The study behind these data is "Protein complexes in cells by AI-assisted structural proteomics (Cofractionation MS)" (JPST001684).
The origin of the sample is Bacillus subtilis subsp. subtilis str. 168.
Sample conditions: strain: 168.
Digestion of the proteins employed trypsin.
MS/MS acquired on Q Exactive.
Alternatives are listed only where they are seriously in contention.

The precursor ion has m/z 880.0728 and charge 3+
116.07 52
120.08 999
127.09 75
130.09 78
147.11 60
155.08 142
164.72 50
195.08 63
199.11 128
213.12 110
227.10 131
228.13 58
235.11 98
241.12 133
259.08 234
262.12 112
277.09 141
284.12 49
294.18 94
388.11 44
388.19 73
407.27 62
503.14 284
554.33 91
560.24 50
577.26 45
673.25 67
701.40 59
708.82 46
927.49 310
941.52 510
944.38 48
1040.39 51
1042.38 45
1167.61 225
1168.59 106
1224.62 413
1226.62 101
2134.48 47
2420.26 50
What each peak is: 147.11 (y1 +K); 294.18 (y2 +F); 407.27 (y3 +L); 554.33 (y4 +F); 701.40 (y5 +F); 941.52 (y7 +PE(+14.02)); 1167.61 (y9 +PE); 1224.62 (y10 +G); 277.09 (b2 +EM(+15.99)); 1040.39 (b9); 130.09 (y1-NH3); 259.08 (b2-H2O); 388.11 (b3-H2O); 503.14 (b4-H2O); 673.25 (b6-H2O); 127.09 (internal GP-CO); 155.08 (internal GP); 199.11 (internal PE-CO); 213.12 (internal PE(+14.02)-CO); 227.10 (internal PE); 228.13 (internal NL); 235.11 (internal FS); 241.12 (internal PE(+14.02)); 262.12 (internal FN); 284.12 (internal GPE); 388.19 (internal PE(+14.02)F); 120.08 (imm F)
Suggested sequence: EM(+15.99)EDLGFSDFNLGPEPE(+14.02)FFLFK
Probability correct: 35%
Other candidates: EM(+15.99)EDLGFSDFNLGPE(+14.02)PEFFLFK (confidence 5%)
Localization is not certain.
Observed mass: 2637.197 Da